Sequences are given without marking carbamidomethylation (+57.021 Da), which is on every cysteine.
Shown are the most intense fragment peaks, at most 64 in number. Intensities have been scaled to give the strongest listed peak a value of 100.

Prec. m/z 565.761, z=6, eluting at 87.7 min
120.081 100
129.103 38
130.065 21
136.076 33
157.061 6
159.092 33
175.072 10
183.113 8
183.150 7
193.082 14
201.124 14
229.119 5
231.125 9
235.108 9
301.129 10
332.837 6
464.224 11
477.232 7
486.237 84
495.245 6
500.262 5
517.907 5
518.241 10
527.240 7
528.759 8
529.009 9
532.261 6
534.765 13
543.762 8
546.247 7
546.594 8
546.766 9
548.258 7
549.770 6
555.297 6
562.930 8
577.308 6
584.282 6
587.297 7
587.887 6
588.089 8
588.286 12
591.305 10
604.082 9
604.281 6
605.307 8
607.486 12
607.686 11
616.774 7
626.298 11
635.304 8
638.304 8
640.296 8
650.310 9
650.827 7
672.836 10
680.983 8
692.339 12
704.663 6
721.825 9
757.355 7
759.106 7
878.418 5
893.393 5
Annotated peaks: nothing assigned
Match: no peptide assigned

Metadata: Proteins were subjected to digestion with Asp-N. Precursors were fragmented using HCD; instrument: Orbitrap Exploris 480.